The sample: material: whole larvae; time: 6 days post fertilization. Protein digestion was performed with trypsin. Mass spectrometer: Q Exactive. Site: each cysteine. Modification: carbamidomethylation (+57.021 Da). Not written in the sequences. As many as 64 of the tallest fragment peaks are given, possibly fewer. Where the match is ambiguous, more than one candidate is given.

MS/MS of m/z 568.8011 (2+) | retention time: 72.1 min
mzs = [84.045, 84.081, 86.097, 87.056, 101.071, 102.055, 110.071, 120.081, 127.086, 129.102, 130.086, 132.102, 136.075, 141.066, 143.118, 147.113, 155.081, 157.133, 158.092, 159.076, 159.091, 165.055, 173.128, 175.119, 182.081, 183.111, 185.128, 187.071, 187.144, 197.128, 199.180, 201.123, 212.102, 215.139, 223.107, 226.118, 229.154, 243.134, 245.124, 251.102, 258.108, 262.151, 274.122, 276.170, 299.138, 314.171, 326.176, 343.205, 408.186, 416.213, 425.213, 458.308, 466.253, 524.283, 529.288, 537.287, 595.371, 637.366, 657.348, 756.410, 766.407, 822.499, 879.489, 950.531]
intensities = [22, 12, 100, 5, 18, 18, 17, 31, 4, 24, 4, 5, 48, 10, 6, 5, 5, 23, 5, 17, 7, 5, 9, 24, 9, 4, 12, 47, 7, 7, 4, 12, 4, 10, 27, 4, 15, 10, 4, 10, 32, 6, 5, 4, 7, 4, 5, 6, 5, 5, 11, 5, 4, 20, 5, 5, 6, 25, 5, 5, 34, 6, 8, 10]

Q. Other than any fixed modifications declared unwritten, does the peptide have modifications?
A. Negative.

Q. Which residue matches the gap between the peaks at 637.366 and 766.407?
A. Difference 129.041, in line with glutamate (E) (residue mass 129.043).

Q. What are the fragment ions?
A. {"immonium E-18": 84.05, "immonium L/I": 86.10, "immonium E": 102.06, "immonium Y": 136.08, "internal-AL-28": 157.13, "y1-17": 158.09, "a2": 159.08, "y1": 175.12, "internal-AL": 185.13, "b2": 187.07, "internal-LE-28": 215.14, "internal-YS-28": 223.11, "internal-LE": 243.13, "y2-17": 245.12, "internal-YS": 251.10, "b3": 258.11, "y2": 262.15, "internal-EAL": 314.17, "y3-17": 408.19, "y3": 425.21, "y4": 524.28, "y5": 637.37, "y6": 766.41, "y7": 879.49, "y8": 950.53}

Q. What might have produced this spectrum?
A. GEALEIVYSR
Estimated probability: 0.99
Also possible: nothing close